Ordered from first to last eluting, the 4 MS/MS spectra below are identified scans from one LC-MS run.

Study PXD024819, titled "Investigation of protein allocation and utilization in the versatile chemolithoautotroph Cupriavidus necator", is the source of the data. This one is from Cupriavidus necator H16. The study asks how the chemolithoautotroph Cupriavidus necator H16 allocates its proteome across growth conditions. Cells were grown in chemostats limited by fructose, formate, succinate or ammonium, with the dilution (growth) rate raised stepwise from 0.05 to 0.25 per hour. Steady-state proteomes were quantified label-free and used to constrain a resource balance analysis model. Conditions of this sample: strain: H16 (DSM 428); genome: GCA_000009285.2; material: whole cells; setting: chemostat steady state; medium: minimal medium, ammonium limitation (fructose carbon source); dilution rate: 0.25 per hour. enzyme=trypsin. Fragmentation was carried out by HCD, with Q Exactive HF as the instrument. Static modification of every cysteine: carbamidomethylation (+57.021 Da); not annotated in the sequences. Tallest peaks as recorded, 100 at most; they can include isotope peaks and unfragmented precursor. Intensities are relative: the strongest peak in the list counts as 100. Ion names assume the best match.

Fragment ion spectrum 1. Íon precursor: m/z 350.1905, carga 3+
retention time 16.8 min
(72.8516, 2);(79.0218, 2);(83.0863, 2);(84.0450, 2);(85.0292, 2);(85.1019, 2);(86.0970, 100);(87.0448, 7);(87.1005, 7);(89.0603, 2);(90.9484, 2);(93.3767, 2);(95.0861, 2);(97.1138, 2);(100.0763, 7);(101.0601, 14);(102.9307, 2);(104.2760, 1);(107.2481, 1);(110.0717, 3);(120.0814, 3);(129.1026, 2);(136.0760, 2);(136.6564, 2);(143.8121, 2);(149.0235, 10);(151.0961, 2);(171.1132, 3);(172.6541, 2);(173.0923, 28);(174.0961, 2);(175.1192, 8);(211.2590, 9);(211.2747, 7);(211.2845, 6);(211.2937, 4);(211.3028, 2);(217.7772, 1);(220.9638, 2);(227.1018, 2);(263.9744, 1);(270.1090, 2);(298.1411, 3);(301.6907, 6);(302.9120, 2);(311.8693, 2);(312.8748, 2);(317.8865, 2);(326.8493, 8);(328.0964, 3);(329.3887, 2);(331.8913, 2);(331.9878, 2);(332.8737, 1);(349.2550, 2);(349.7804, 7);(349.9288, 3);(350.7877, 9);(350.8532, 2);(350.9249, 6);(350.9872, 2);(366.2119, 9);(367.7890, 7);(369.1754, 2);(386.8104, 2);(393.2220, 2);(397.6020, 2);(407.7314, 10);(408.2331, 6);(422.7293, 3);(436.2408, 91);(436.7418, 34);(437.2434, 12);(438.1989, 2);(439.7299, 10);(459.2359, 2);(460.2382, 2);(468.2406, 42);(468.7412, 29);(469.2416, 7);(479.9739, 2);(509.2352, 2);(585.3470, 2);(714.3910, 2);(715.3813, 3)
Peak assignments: [(175.1192, "y1 +R"), (301.6907, "y5++"), (366.2119, "y6++ +E"), (439.7299, "y7++ +M[Oxidation]"), (468.2406, "y8++ +G"), (171.1132, "b2 +IG"), (585.3470, "y5-NH3"), (714.3910, "y6-NH3"), (407.7314, "y7-CH4SO++"), (436.2408, "y8-CH4SO++"), (459.2359, "y8-H2O++"), (84.0450, "immonium E-H2O"), (86.0970, "immonium L/I"), (87.1005, "immonium L/I iso1"), (408.2331, "y7-CH4SO++ iso1"), (436.7418, "y8-CH4SO++ iso1"), (437.2434, "y8-CH4SO++ iso2"), (468.7412, "y8++ iso1"), (469.2416, "y8++ iso2")]
Proposed peptides:
* IGM[Oxidation]EASLRR (98%)
Molecular formula: C42H77N15O14S
Calculated mass: 1047.5495 Da
Backbone bonds with an ion: 5 of 8
Species: Cupriavidus necator

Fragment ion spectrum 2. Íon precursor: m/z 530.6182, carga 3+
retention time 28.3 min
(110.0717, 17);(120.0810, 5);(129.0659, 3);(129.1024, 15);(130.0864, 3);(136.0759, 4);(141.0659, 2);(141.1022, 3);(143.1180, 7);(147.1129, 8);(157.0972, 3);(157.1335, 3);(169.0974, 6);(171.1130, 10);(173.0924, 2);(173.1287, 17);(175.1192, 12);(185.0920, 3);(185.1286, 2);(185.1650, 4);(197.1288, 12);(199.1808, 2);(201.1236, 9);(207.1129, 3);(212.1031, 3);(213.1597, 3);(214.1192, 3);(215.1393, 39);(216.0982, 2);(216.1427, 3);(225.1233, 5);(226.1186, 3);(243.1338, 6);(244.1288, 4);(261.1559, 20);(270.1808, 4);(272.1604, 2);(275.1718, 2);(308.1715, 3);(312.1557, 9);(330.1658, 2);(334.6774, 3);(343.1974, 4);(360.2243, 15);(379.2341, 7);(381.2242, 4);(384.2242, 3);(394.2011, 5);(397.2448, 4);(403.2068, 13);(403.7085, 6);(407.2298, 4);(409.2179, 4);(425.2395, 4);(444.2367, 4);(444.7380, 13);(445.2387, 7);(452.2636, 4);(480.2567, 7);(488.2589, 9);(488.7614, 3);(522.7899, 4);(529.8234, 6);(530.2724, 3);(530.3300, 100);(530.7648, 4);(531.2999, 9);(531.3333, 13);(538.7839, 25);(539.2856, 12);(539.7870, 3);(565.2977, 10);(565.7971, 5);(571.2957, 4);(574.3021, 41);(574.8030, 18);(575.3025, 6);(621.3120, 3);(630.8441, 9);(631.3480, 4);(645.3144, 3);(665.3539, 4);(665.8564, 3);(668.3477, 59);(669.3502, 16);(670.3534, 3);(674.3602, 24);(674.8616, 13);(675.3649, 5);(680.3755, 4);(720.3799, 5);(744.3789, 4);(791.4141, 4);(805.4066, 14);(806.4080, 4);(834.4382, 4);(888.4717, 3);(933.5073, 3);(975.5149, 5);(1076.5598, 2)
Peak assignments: [(175.1192, "y1 +R"), (571.2957, "y5"), (668.3477, "y6 +P"), (334.6774, "y6++"), (805.4066, "y7 +H"), (403.2068, "y7++"), (975.5149, "y9 +GL"), (488.2589, "y9++"), (1076.5598, "y10 +T"), (538.7839, "y10++"), (574.3021, "y11++ +A"), (630.8441, "y12++ +L"), (674.3602, "y13++ +S"), (243.1338, "b2 +EL"), (330.1658, "b3 +S"), (394.2011, "y7-H2O++"), (565.2977, "y11-H2O++"), (665.3539, "y13-H2O++"), (225.1233, "b2-H2O"), (312.1557, "b3-H2O"), (425.2395, "b4-H2O"), (215.1393, "a2"), (143.1180, "internal GL-CO"), (157.0972, "internal PS-CO"), (157.1335, "internal LA-CO"), (171.1130, "internal GL"), (173.0924, "internal AT"), (173.1287, "internal LS-CO"), (185.0920, "internal PS"), (185.1286, "internal LA"), (201.1236, "internal LS"), (272.1604, "internal SLA"), (308.1715, "internal GLH"), (343.1974, "internal LATG"), (409.2179, "internal TGLH"), (110.0717, "immonium H"), (216.1427, "a2 iso1"), (403.7085, "y7++ iso1"), (488.7614, "y9++ iso1"), (539.2856, "y10++ iso1"), (539.7870, "y10++ iso2"), (565.7971, "y11-H2O++ iso1"), (574.8030, "y11++ iso1"), (575.3025, "y11++ iso2"), (631.3480, "y12++ iso1"), (665.8564, "y13-H2O++ iso1"), (669.3502, "y6 iso1"), (670.3534, "y6 iso2"), (674.8616, "y13++ iso1"), (675.3649, "y13++ iso2"), (806.4080, "y7 iso1")]
Proposed peptides:
* ELSLATGLHPSTAHR (99%)
Molecular formula: C68H112N22O22
Calculated mass: 1588.8322 Da
Backbone bonds with an ion: 9 of 14

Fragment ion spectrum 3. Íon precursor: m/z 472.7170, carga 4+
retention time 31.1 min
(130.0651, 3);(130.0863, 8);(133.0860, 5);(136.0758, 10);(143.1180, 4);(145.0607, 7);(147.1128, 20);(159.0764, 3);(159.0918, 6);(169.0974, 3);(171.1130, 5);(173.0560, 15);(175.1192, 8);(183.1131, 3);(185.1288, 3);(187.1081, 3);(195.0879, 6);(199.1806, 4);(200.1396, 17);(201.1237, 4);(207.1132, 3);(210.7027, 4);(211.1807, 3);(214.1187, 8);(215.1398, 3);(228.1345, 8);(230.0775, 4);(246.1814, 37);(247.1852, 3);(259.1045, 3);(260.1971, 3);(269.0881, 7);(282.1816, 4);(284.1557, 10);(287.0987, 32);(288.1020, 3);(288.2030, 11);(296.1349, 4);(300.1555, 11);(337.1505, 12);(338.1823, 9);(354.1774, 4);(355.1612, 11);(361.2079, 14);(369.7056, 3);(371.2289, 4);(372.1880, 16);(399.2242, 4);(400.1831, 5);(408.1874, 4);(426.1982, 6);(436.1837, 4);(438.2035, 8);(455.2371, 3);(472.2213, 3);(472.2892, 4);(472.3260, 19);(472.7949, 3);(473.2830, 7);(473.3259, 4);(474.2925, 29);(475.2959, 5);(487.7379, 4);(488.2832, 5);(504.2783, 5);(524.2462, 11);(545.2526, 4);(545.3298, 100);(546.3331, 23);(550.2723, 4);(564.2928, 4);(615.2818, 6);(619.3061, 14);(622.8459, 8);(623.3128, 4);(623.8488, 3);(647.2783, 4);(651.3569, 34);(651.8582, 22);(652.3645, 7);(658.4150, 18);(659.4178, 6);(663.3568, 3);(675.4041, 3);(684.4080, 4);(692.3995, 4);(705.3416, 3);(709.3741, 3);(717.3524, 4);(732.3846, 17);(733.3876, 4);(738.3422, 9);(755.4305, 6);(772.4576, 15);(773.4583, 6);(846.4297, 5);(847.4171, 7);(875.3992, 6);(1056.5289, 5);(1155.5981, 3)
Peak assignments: [(175.1192, "y1 +R"), (338.1823, "y2 +Y"), (524.2462, "y4 +GE"), (623.3128, "y5 +V"), (738.3422, "y6 +D"), (875.3992, "y7 +H"), (438.2035, "y7++"), (487.7379, "y8++ +V"), (545.2526, "y9++ +D"), (647.2783, "y11++ +GM[Oxidation]"), (159.0764, "b2 +TG"), (296.1349, "b3 +H"), (400.1831, "b7++"), (615.2818, "y11-CH4SO++"), (136.0758, "immonium Y"), (159.0918, "immonium W")]
Proposed peptides:
* TGHWLGM[Oxidation]DVHDVGEYR (90%)
Molecular formula: C82H118N24O26S
Calculated mass: 1886.8370 Da
Backbone bonds with an ion: 11 of 15
Species: Cupriavidus necator
Probably mixed in: VNIDTDIR/2 at m/z 473.25, with b2 214.1187, y2 288.2030, y4 504.2783, y5 619.3061, y6 732.3846, y7 846.4297

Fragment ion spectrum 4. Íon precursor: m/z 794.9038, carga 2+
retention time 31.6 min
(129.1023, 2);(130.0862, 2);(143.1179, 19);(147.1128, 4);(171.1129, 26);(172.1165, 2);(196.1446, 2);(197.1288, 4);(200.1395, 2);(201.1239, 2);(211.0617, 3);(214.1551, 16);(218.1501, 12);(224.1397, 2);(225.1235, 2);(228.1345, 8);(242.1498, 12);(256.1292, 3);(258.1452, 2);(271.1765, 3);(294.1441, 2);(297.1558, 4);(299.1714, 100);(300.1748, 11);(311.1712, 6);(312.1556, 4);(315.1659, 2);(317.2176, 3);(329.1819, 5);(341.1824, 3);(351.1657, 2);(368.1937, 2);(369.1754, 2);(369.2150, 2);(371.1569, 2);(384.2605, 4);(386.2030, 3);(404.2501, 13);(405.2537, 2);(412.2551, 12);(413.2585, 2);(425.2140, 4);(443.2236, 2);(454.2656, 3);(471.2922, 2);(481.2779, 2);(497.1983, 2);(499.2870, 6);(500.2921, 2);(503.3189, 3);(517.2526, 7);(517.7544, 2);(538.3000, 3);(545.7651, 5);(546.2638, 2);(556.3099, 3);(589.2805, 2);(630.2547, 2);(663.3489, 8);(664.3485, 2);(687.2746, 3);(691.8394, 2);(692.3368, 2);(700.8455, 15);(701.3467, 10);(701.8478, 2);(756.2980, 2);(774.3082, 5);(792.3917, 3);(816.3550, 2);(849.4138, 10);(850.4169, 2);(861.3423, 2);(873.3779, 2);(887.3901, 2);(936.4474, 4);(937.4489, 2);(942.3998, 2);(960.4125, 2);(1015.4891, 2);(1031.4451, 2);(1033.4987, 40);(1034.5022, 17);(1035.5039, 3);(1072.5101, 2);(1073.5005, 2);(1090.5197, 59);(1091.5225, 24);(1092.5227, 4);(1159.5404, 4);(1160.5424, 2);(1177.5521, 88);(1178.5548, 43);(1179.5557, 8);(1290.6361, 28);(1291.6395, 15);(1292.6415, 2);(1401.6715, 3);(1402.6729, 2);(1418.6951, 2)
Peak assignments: [(147.1128, "y1 +K"), (218.1501, "y2 +A"), (317.2176, "y3 +V"), (404.2501, "y4 +S"), (503.3189, "y5 +V"), (663.3489, "y6 +C"), (792.3917, "y7 +E"), (849.4138, "y8 +G"), (425.2140, "y8++"), (936.4474, "y9 +S"), (1033.4987, "y10 +P"), (517.2526, "y10++"), (1090.5197, "y11 +G"), (545.7651, "y11++"), (1177.5521, "y12 +S"), (589.2805, "y12++"), (1290.6361, "y13 +I"), (1418.6951, "y14 +Q"), (171.1129, "b2 +AV"), (299.1714, "b3 +Q"), (412.2551, "b4 +I"), (499.2870, "b5 +S"), (556.3099, "b6 +G"), (129.1023, "y1-H2O"), (130.0862, "y1-NH3"), (200.1395, "y2-H2O"), (201.1239, "y2-NH3"), (1015.4891, "y10-H2O"), (1072.5101, "y11-H2O"), (1073.5005, "y11-NH3"), (1159.5404, "y12-H2O"), (1401.6715, "y14-NH3"), (700.8455, "y14-H2O++"), (481.2779, "b5-H2O"), (538.3000, "b6-H2O"), (143.1179, "a2"), (271.1765, "a3"), (384.2605, "a4"), (471.2922, "a5"), (214.1551, "internal QI-CO"), (228.1345, "internal VQ"), (242.1498, "internal QI"), (258.1452, "internal ISG"), (311.1712, "internal QIS-H2O"), (329.1819, "internal QIS"), (371.1569, "internal PSGE"), (386.2030, "internal QISG"), (630.2547, "internal PSGECV"), (172.1165, "b2 iso1"), (300.1748, "b3 iso1"), (405.2537, "y4 iso1"), (413.2585, "b4 iso1"), (500.2921, "b5 iso1"), (517.7544, "y10++ iso1"), (546.2638, "y11++ iso1"), (664.3485, "y6 iso1"), (701.3467, "y14-H2O++ iso1"), (701.8478, "y14-H2O++ iso2"), (850.4169, "y8 iso1"), (937.4489, "y9 iso1"), (1034.5022, "y10 iso1"), (1035.5039, "y10 iso2"), (1091.5225, "y11 iso1"), (1092.5227, "y11 iso2"), (1160.5424, "y12-H2O iso1"), (1178.5548, "y12 iso1"), (1179.5557, "y12 iso2"), (1291.6395, "y13 iso1"), (1292.6415, "y13 iso2"), (1402.6729, "y14-NH3 iso1")]
Proposed peptides:
* AVQISGPSGECVSVAK (99%)
Molecular formula: C66H113N19O24S
Calculated mass: 1587.7927 Da
Backbone bonds with an ion: 14 of 15
Species: Cupriavidus necator